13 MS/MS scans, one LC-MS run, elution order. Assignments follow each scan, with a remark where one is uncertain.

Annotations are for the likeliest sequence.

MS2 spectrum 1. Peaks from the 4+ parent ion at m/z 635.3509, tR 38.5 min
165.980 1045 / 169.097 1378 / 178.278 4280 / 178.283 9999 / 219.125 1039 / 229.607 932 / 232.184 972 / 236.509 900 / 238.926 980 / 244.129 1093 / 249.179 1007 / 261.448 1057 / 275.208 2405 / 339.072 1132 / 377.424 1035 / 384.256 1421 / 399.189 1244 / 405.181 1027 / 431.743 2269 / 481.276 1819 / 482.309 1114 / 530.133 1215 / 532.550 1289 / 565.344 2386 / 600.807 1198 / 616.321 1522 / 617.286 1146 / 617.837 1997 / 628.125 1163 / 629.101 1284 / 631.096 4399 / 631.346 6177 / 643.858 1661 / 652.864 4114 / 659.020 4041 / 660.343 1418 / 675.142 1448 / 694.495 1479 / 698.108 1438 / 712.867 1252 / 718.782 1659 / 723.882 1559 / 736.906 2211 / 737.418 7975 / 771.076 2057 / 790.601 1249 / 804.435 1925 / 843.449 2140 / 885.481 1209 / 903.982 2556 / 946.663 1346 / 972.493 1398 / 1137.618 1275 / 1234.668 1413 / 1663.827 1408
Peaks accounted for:
- y2, 275.208
- y6, 737.418
- y10, 1137.618
- y11, 1234.668
- y11^2+, 617.837
- y21^3+, 771.076
- b5, 565.344
- b8^2+, 431.743
- b9^2+, 481.276
- b12^2+, 652.864
- b14^2+, 736.906
- y13-H2O^2+, 723.882
- b12-H2O^2+, 643.858
- b16-NH3^2+, 843.449
- p-NH3^4+, 631.096
- int ETPA, 399.189
- p-NH3^4+ iso1, 631.346
Likeliest peptide: KVVTHPAEVLETPAETVTVFDKK
Chance of being right: 90%
Calculated mass: 2537.3741 Da
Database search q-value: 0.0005
Order taken from the database: K1-V2, V3-H5, P6-E8, L10-T12, E15-V17, T18-D21

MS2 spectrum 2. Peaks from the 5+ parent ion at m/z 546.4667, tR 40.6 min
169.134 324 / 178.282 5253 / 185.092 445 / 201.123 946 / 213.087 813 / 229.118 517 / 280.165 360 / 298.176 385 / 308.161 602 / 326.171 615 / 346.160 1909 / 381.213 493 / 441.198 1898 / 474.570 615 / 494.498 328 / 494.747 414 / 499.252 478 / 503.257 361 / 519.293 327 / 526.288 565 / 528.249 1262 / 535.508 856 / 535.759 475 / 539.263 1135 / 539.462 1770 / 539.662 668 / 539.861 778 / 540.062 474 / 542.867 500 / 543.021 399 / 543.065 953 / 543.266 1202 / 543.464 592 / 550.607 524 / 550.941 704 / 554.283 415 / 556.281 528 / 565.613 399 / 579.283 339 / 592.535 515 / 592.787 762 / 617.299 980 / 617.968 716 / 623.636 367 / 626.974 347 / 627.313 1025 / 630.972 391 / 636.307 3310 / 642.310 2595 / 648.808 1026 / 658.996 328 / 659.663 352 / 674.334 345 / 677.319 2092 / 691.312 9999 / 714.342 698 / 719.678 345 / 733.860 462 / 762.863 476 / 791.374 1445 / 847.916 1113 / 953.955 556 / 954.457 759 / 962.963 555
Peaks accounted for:
- y3, 381.213
- y4, 528.249
- y5, 691.312
- y5^2+, 346.160
- y19^3+, 719.678
- b18^2+, 962.963
- b18^3+, 642.310
- y2-NH3, 201.123
- y5-CH4SO, 627.313
- b2-H2O, 213.087
- b3-H2O, 326.171
- b4-H2O, 441.198
- b5-H2O, 554.283
- b18-H2O^2+, 953.955
- b18-NH3^2+, 954.457
- p-H2O^5+, 542.867
- p-NH3^5+, 543.065
- p-NH3^5+ iso1, 543.266
- p-NH3^5+ iso2, 543.464
Likeliest peptide: ETIDIPVHLHTHDTSGNGIYM(ox)YAK
Chance of being right: 60%
Lower-ranked matches: something unlisted, probability 40%

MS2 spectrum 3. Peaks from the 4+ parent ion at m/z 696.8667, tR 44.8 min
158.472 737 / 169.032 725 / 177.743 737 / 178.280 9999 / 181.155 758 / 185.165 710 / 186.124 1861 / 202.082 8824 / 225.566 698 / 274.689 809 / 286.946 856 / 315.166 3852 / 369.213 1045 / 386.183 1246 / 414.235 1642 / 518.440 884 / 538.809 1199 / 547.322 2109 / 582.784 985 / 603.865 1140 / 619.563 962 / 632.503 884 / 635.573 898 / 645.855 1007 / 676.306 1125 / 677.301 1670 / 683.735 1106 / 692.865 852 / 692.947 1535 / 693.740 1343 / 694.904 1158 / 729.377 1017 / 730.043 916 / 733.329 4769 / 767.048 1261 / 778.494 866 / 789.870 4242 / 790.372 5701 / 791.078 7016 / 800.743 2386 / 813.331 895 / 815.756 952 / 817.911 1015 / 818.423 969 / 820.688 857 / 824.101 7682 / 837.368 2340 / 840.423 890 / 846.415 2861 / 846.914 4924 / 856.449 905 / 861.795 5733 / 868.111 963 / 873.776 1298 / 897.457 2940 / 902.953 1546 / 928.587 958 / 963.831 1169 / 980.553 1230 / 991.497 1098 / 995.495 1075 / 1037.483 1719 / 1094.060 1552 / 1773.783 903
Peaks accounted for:
- y6, 837.368
- y8, 1037.483
- y11^2+, 676.306
- y12^2+, 733.329
- y13^2+, 789.870
- y14^2+, 846.415
- y15^2+, 902.953
- y17^2+, 995.495
- y19^3+, 729.377
- y21^3+, 791.078
- y22^3+, 824.101
- y23^3+, 861.795
- b2, 202.082
- b3, 315.166
- b4, 414.235
- b10, 980.553
- b11^2+, 547.322
- b12^2+, 603.865
- b11-NH3^2+, 538.809
- int GK, 186.124
- y13^2+ iso1, 790.372
- y14^2+ iso1, 846.914
Likeliest peptide: SNIVGKPVGQLLLNENATVTYC[+71.0371]HSR
Chance of being right: 90%

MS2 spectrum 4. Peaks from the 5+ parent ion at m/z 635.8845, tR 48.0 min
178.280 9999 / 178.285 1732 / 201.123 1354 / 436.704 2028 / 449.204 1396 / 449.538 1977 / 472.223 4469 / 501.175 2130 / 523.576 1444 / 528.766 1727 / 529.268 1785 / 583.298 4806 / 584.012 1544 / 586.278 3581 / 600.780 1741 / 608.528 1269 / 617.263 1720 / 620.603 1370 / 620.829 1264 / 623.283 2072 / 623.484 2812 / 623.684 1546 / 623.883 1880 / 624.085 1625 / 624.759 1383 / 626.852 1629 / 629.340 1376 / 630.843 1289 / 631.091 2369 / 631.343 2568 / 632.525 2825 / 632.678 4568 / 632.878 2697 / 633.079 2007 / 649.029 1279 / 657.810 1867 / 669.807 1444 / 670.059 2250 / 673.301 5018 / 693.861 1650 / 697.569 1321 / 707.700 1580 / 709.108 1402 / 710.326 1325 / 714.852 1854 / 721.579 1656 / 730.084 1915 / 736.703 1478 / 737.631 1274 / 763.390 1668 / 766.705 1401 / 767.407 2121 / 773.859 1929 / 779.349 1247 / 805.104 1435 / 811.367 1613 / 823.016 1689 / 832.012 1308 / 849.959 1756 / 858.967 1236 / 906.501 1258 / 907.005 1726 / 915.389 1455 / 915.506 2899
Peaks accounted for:
- y5, 583.298
- y10^2+, 600.780
- b4, 501.175
- b21^3+, 832.012
Likeliest peptide: (pyro)-QM(ox)NQMIVHRGPDSDGYFHDEHVGFGFR
Chance of being right: 55%
Lower-ranked matches: (pyro)-QMNQM(ox)IVHRGPDSDGYFHDEHVGFGFR, probability 5%; something unlisted, probability 40%
The doubt is over which residue is modified.

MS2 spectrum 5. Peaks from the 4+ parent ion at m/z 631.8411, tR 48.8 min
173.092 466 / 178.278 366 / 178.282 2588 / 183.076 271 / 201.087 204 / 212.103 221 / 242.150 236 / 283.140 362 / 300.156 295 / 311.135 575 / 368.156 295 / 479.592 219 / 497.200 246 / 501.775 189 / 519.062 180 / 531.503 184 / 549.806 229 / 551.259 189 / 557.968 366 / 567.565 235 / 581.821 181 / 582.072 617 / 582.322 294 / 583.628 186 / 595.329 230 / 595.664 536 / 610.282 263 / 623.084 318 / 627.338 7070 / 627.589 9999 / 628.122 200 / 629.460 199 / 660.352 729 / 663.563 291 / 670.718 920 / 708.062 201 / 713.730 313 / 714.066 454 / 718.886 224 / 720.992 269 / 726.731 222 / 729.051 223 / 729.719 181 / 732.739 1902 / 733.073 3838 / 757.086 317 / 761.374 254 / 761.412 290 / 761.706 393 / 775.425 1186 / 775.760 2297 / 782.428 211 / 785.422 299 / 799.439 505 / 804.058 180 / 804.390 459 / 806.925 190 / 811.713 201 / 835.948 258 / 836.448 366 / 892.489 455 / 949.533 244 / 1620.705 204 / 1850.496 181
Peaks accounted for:
- y6, 782.428
- y11^2+, 660.352
- y13^2+, 785.422
- y14^2+, 835.948
- y15^2+, 892.489
- y15^3+, 595.329
- y17^3+, 670.718
- y18^3+, 713.730
- y19^3+, 732.739
- y20^4+, 567.565
- y21^3+, 775.425
- y21^4+, 581.821
- b2, 201.087
- b18^3+, 627.338
- b2-H2O, 183.076
- b4-H2O, 311.135
- b5-H2O, 368.156
- b6-H2O, 497.200
- b7-H2O, 610.282
- b9-H2O, 836.448
- a2, 173.092
- p-NH3^4+, 627.589
- int GEL, 300.156
- y18^3+ iso1, 714.066
- y19^3+ iso1, 733.073
- y21^3+ iso1, 775.760
Likeliest peptide: EAGAGELLLTHLPHFGVHDNLRK
Chance of being right: 90%
Calculated mass: 2523.3346 Da
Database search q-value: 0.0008
Order taken from the database: E1-A2, H11-L12, P13-V17, D19-K23

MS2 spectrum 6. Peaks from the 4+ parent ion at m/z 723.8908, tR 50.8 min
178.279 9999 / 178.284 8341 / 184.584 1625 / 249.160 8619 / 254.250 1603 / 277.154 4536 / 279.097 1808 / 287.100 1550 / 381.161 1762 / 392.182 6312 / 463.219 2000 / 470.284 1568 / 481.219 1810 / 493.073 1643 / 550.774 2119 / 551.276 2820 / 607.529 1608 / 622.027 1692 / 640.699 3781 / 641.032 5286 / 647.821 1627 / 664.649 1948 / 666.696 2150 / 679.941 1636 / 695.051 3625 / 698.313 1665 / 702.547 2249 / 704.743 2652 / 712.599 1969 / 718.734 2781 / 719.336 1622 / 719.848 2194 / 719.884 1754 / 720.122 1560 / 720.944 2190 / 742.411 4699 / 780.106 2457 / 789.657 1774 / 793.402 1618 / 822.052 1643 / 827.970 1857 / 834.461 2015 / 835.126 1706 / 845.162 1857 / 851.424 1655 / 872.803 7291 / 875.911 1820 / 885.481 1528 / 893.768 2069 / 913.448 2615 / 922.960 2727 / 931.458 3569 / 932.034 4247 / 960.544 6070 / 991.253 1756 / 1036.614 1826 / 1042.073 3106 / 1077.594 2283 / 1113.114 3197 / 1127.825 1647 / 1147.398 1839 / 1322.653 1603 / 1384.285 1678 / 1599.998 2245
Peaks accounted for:
- y8^2+, 470.284
- y9, 1036.614
- y17^2+, 932.034
- y18^2+, 960.544
- y18^3+, 640.699
- y19^2+, 1042.073
- y19^3+, 695.051
- y20^2+, 1077.594
- y20^3+, 718.734
- y21^2+, 1113.114
- y21^3+, 742.411
- y22^3+, 780.106
- y23^3+, 834.461
- y24^3+, 872.803
- b2, 277.154
- b3, 392.182
- a2, 249.160
- int DYLA, 463.219
- y18^3+ iso1, 641.032
Likeliest peptide: YIDYLAAYGPIITGHAHPHITEAIKK
Chance of being right: 90%
Calculated mass: 2891.5334 Da
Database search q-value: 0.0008
Order taken from the database: Y1-I2, P10-H17, H19-K26

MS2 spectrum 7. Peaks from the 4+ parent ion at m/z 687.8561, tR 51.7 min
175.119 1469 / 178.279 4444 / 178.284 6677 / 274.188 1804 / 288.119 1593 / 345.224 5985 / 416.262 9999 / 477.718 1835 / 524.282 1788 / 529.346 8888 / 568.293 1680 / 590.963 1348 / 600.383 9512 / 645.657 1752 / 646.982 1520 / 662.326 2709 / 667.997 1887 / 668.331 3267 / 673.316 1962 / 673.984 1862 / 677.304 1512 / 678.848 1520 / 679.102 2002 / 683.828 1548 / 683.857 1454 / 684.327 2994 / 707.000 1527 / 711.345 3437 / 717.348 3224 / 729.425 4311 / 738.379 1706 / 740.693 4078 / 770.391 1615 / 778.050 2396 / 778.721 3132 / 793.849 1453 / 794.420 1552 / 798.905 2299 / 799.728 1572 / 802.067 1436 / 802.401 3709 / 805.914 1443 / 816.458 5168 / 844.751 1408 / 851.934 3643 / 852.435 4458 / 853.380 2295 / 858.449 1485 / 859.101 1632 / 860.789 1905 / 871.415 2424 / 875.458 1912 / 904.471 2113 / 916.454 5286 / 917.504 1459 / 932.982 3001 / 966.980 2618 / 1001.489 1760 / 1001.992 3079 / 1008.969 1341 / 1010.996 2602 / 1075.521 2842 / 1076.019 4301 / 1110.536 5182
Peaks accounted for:
- y1, 175.119
- y2, 274.188
- y3, 345.224
- y4, 416.262
- y5, 529.346
- y6, 600.383
- y7, 729.425
- y8, 816.458
- y9, 917.504
- b13^2+, 794.420
- b14^2+, 851.934
- b14^3+, 568.293
- b15^2+, 916.454
- b16^2+, 966.980
- b19^2+, 1110.536
- b19^3+, 740.693
- b21^3+, 802.067
- b17-H2O^2+, 1001.489
- b17-NH3^2+, 1001.992
- int SEA, 288.119
- b21^3+ iso1, 802.401
- b14^2+ iso1, 852.435
Likeliest peptide: KHIFC[+71.0371]EKPVSFSLDETSEALAAVR
Chance of being right: 90%

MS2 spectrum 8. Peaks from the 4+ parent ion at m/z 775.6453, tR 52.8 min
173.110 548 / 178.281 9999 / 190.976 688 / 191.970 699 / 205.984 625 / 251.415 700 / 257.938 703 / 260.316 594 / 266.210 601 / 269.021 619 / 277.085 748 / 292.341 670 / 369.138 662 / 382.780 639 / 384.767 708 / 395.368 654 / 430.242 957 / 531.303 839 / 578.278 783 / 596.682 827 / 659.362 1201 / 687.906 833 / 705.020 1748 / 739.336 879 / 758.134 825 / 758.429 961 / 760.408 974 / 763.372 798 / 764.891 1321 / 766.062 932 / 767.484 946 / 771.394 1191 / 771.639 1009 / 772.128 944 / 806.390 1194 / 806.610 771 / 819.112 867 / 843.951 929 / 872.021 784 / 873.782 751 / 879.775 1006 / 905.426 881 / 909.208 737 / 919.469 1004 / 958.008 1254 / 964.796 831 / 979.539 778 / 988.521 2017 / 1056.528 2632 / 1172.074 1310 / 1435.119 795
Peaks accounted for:
- y6, 578.278
- y8, 806.390
- y9, 919.469
- y10, 1056.528
- b4, 531.303
- b5, 659.362
- b6, 758.429
- b7^2+, 430.242
- b8, 988.521
- b22^3+, 879.775
- p-NH3^4+, 771.394
- p-NH3^4+ iso1, 771.639
Likeliest peptide: RFVQQVTEPEETKETLQHLLDDTASGK
Chance of being right: 90%
Calculated mass: 3098.5520 Da
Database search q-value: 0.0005
Order taken from the database: R1-Q4, P9-Q17, L20-D21, T23-K27

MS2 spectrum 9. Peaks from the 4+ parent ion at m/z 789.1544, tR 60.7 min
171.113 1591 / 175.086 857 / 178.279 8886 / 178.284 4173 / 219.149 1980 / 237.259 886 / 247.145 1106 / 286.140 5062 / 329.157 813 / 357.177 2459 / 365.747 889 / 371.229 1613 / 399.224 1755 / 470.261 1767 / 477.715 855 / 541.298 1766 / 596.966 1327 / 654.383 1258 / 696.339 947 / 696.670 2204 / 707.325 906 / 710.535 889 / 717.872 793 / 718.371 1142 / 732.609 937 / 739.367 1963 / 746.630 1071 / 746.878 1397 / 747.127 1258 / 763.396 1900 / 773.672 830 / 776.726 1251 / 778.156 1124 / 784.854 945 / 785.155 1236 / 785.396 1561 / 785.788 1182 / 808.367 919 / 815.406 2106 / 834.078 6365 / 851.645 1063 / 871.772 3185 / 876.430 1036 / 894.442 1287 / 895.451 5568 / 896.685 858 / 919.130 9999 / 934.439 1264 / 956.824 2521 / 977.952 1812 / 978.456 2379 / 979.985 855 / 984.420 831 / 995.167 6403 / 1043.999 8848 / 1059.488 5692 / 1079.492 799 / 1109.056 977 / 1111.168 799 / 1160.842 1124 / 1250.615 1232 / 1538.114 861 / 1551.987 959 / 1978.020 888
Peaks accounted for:
- y13^2+, 763.396
- y15^2+, 894.442
- y18^2+, 1043.999
- y18^3+, 696.339
- y20^3+, 776.726
- y22^2+, 1250.615
- y22^3+, 834.078
- y23^3+, 871.772
- y24^3+, 895.451
- y25^3+, 919.130
- y26^3+, 956.824
- y26^4+, 717.872
- y27^3+, 995.167
- y27^4+, 746.630
- b2, 171.113
- b3, 286.140
- b4, 399.224
- b5, 470.261
- b6, 541.298
- b7, 654.383
- a4, 371.229
- int ALGD, 357.177
- y18^3+ iso1, 696.670
- y27^4+ iso1, 746.878
- y27^4+ iso2, 747.127
Likeliest peptide: GLDIAALGDIKPSDFDAHSSLIQNETNRR
Chance of being right: 90%
Calculated mass: 3152.5851 Da
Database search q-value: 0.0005
Order taken from the database: G1-L2, G8-D9, I10-K11, P12-D14, F15-D16, A17-R29

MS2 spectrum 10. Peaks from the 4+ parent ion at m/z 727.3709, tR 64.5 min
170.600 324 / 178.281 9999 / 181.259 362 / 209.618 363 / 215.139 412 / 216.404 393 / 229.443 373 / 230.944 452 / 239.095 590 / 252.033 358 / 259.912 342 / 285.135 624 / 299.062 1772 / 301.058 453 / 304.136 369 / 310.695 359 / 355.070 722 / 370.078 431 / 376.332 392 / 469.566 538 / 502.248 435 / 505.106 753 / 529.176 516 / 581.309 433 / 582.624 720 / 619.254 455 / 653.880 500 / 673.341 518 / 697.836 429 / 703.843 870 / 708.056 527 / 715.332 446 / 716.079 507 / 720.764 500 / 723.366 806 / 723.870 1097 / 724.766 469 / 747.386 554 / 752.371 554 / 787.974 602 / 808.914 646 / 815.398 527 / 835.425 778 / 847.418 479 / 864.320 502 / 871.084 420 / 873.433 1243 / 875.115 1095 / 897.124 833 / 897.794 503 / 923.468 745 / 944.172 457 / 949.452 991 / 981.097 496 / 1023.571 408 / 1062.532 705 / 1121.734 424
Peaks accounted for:
- y8, 949.452
- y9, 1062.532
- y10^2+, 581.309
- b2, 285.135
- b12^2+, 703.843
- b12^3+, 469.566
- b13^2+, 752.371
- b14^2+, 808.914
- b15^2+, 873.433
- b15^3+, 582.624
Likeliest peptide: HFGDSDRVHLIEPLEVIDFHNFAAK
Chance of being right: 90%
Calculated mass: 2905.4511 Da
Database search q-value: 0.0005
Order taken from the database: H1-F2, G3-E12, D18-K25

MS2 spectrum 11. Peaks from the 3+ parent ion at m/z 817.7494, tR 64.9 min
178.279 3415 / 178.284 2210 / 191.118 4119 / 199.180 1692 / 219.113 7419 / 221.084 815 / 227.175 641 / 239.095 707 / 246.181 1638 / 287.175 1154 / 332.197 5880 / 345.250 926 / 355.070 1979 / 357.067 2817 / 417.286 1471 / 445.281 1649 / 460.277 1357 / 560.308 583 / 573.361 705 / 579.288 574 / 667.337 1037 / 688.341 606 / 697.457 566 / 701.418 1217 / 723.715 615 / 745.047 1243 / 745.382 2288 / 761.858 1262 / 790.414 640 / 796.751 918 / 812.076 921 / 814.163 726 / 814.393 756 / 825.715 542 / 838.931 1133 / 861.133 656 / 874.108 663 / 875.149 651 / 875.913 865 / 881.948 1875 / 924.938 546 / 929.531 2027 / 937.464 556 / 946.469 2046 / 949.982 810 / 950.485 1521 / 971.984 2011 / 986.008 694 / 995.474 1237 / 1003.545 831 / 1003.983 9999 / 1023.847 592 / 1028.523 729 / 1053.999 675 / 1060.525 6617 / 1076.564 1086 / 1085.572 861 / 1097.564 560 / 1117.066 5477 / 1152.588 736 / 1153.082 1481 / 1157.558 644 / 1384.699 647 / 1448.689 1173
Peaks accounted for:
- y2, 246.181
- y3, 345.250
- y4, 460.277
- y5, 573.361
- y6, 701.418
- y8, 929.531
- y9, 1076.564
- y11^2+, 667.337
- y12, 1448.689
- y15^2+, 881.948
- y16^2+, 946.469
- y17^2+, 1003.983
- y18^2+, 1060.525
- y19^2+, 1117.066
- y19^3+, 745.047
- y20^2+, 1152.588
- b2, 219.113
- b3, 332.197
- b4, 445.281
- b5, 560.308
- b9, 1003.545
- b12^2+, 688.341
- b13^2+, 761.858
- b15^2+, 875.913
- b18^2+, 1053.999
- y12-CH4SO, 1384.699
- y16-H2O^2+, 937.464
- y17-CH4SO^2+, 971.984
- y17-NH3^2+, 995.474
- y18-CH4SO^2+, 1028.523
- a2, 191.118
- a4, 417.286
- p-NH3^3+, 812.076
- int LI-CO, 199.180
- int LI, 227.175
- y19^3+ iso1, 745.382
- y20^2+ iso1, 1153.082
Likeliest peptide: FALIDESKVDQEM(ox)LDQIDVVK
Chance of being right: 99%
Calculated mass: 2450.2251 Da
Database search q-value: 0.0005
Order taken from the database: S7-V9, Q11-E12, L14-D15, V20-K21

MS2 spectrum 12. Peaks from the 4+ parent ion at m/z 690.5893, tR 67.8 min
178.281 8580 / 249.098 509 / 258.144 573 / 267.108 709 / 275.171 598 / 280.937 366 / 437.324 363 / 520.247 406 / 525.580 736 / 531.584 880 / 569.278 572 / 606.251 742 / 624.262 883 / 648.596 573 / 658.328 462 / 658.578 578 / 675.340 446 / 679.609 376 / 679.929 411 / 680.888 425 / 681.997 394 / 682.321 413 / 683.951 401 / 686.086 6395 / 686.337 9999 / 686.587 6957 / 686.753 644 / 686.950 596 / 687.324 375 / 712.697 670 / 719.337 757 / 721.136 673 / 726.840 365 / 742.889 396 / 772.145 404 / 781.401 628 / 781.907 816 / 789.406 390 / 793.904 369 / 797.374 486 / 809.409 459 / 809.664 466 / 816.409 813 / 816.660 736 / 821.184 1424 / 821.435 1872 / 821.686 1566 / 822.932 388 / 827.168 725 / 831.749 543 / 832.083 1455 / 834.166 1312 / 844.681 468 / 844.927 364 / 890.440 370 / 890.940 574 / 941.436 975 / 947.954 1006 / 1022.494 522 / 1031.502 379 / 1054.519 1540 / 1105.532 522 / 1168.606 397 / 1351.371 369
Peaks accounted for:
- y2, 275.171
- y7, 941.436
- y8, 1054.519
- y13^2+, 781.401
- y15^2+, 890.440
- y16^2+, 947.954
- y18^3+, 712.697
- y21^3+, 831.749
- y22^4+, 658.328
- b2, 267.108
- b5, 624.262
- b14^3+, 531.584
- b15^3+, 569.278
- b18^2+, 1031.502
- y2-NH3, 258.144
- b2-H2O, 249.098
- b5-H2O, 606.251
- b6-H2O, 719.337
- b18-H2O^2+, 1022.494
- p-H2O^4+, 686.086
- p-NH3^4+, 686.337
- y22^4+ iso1, 658.578
- p-NH3^4+ iso1, 686.587
- y13^2+ iso1, 781.907
- y21^3+ iso1, 832.083
- y15^2+ iso1, 890.940
Likeliest peptide: EHEVEIKDSMTVGHIINEFFEQK
Chance of being right: 90%
Calculated mass: 2758.3272 Da
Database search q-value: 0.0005
Order taken from the database: E3-E5, I6-K7, S9-M10, T11-H14, N17-E18, F19-E21, Q22-K23

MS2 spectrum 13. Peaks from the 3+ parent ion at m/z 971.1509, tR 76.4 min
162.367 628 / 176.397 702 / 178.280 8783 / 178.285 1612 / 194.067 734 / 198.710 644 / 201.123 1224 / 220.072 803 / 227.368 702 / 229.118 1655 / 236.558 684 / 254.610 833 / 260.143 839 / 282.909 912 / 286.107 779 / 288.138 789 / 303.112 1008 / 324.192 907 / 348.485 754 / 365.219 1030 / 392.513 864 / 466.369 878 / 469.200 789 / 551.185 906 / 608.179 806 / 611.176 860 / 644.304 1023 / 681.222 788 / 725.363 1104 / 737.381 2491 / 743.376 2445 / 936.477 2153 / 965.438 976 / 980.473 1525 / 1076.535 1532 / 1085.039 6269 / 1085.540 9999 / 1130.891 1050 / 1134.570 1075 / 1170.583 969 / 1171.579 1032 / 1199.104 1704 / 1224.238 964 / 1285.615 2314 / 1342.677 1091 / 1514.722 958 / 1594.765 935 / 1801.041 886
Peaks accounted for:
- y3, 365.219
- y7, 737.381
- y9, 936.477
- y11, 1170.583
- y12, 1285.615
- y20^2+, 1085.039
- y21^2+, 1134.570
- b2, 229.118
- b5, 644.304
- b6, 743.376
- y20-NH3^2+, 1076.535
- b3-H2O, 324.192
- b6-H2O, 725.363
- a2, 201.123
- y20^2+ iso1, 1085.540
- y11 iso1, 1171.579
Likeliest peptide: EVLC[+71.0371]QVPISTKEDIDYAAQTAAEAFK
Chance of being right: 90%

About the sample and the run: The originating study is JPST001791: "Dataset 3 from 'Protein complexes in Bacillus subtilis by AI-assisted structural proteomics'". Organism(s): Bacillus subtilis subsp. subtilis str. 168. In-cell crosslinking mass spectrometry with the cleavable crosslinker DSSO was used to map protein-protein interactions in Bacillus subtilis. For this dataset the soluble proteome of crosslinked cells was separated by protein size exclusion chromatography into pools, each digested, with crosslinked peptides enriched and fractionated by cation exchange and peptide size exclusion chromatography before LC-MS; results were used to validate AlphaFold-Multimer models. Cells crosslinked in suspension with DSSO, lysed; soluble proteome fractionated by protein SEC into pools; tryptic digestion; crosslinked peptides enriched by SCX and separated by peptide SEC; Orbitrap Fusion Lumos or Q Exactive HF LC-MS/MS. Sample details: strain: 168; material: cells, soluble proteome; treatment: in-cell crosslinking with DSSO; extract: crosslinked peptides enriched by cation exchange and size exclusion chromatography. Digestion enzyme: trypsin. Source instrument: Orbitrap Fusion Lumos.